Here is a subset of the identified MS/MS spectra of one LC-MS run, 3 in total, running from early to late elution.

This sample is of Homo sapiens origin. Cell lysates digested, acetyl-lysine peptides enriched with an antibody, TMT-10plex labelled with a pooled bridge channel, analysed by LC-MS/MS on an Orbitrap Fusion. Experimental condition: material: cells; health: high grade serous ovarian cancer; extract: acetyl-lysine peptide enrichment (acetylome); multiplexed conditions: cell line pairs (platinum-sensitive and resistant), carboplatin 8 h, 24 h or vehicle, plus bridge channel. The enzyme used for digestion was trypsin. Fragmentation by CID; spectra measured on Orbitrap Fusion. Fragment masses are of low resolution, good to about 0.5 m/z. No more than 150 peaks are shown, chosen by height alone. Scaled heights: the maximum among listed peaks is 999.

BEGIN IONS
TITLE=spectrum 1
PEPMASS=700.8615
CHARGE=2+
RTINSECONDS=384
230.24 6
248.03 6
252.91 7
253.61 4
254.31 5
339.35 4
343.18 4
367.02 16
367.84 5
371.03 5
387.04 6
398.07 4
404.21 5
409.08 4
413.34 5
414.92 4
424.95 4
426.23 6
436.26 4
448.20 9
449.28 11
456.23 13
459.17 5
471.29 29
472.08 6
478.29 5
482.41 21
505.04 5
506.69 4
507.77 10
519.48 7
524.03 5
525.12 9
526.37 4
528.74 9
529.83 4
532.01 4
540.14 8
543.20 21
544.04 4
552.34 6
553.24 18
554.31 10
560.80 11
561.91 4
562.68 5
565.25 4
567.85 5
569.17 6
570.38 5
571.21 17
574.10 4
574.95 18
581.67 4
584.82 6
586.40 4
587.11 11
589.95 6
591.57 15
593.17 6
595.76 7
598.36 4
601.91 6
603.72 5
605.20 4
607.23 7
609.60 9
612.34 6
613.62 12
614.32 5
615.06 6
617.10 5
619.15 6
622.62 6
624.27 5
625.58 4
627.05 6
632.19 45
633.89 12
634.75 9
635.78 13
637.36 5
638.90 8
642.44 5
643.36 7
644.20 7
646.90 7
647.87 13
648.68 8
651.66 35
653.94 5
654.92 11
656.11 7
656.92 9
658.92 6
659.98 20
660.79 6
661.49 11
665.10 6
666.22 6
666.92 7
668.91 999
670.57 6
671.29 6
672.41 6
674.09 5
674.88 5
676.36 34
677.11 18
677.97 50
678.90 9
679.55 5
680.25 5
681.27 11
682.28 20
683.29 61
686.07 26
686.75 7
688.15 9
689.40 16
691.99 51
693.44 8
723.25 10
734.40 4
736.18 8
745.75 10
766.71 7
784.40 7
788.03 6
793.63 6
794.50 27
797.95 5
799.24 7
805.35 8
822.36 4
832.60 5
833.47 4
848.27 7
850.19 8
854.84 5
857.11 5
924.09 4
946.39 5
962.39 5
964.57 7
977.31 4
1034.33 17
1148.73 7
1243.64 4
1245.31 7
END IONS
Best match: (tmt)-HGEK(ac)APM(ox)TSR
P(correct): 90%
Not ruled out: none found
Monoisotopic mass: 1399.7081 Da; Mass error: +0.3 ppm; Explained intensity: 7%; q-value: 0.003; Protein match: Nuclear autoantigen Sp-100 (SP100, P23497); Residues: 427-436
Fragment matches: 659.98 = y6-H2O, 660.79 = y6-H2O isotope, 677.97 = y6, 678.90 = y6 isotope, 691.99 = p-H2O++, 794.50 = b5

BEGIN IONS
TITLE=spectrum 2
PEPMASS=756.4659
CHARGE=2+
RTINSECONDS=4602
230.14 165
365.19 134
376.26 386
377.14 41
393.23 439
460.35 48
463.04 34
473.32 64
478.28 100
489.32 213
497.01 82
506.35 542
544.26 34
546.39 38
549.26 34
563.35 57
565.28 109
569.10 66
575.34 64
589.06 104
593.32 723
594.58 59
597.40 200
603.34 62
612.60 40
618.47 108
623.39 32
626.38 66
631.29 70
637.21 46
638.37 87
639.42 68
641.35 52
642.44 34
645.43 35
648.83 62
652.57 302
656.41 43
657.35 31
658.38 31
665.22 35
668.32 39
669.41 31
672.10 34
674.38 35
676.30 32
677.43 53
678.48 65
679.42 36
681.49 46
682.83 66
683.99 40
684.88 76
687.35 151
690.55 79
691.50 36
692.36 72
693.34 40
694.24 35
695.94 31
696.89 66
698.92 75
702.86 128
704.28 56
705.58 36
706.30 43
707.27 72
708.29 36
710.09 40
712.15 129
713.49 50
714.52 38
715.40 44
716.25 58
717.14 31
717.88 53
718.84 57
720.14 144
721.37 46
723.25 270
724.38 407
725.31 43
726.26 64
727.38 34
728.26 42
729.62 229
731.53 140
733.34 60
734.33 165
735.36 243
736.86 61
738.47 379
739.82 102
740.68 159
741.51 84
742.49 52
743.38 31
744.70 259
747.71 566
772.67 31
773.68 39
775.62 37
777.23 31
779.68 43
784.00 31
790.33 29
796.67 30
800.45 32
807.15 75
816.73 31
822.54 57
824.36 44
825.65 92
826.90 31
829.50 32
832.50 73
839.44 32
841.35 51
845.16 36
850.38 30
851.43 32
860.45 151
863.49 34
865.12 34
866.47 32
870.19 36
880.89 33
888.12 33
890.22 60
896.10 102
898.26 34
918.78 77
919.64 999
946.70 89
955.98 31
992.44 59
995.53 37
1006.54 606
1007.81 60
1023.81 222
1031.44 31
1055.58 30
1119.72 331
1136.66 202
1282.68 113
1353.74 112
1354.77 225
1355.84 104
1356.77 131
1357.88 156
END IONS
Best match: (tmt)-YLSPK(ac)YIK(tmt)
P(correct): 99%
Not ruled out: none found
Monoisotopic mass: 1510.9165 Da; Mass error: +0.5 ppm; Explained intensity: 38%; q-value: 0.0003; Protein match: Eukaryotic initiation factor 4A-I (EIF4A1, P60842); Residues: 170-177
Fragment matches: 365.19 = a1, 376.26 = y1, 377.14 = y1 isotope, 393.23 = b1, 478.28 = a2, 489.32 = y2, 506.35 = b2, 565.28 = a3, 575.34 = b3-H2O, 593.32 = b3, 652.57 = y3, 747.71 = p-H2O++, 822.54 = y4, 860.45 = b5, 919.64 = y5, 1006.54 = y6, 1119.72 = y7, 1136.66 = b7

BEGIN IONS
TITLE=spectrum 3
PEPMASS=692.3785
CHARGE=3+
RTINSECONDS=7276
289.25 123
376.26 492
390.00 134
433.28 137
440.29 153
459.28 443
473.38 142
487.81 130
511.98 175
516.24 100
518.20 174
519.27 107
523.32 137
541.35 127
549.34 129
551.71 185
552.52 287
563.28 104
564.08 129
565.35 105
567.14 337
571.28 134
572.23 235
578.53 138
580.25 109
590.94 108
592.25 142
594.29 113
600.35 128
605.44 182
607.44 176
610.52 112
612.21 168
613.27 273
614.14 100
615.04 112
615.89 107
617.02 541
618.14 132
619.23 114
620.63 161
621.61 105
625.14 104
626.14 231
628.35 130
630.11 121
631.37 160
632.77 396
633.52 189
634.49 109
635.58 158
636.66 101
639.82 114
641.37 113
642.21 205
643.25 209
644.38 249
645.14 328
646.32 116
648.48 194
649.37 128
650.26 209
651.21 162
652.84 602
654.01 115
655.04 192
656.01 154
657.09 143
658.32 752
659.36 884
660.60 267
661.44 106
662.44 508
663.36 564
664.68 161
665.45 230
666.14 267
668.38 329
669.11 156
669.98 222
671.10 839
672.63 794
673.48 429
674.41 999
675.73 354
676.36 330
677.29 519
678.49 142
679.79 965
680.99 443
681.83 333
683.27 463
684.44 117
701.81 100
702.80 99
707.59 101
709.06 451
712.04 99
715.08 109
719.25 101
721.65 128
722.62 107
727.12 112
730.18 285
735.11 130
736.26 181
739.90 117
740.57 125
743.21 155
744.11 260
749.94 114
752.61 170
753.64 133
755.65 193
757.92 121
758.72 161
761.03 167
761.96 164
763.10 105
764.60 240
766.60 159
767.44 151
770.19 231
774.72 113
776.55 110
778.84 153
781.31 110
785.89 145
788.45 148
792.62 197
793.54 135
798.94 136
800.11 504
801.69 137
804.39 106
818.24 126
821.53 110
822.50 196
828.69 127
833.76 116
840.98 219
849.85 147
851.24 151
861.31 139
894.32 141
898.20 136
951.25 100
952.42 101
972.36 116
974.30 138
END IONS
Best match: (tmt)-STDQTVLEELASIK(ac)NR
P(correct): 90%
Not ruled out: none found
Monoisotopic mass: 2074.1109 Da; Mass error: +1.3 ppm; Explained intensity: 10%; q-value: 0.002; Protein match: Ran-binding protein 9 (RANBP9, Q96S59); Residues: 392-407
Fragment matches: 289.25 = y2 or a1, 459.28 = y3, 572.23 = y4, 617.02 = b9++, 659.36 = y5, 709.06 = b11++, 800.11 = b13-H2O++, 951.25 = b15++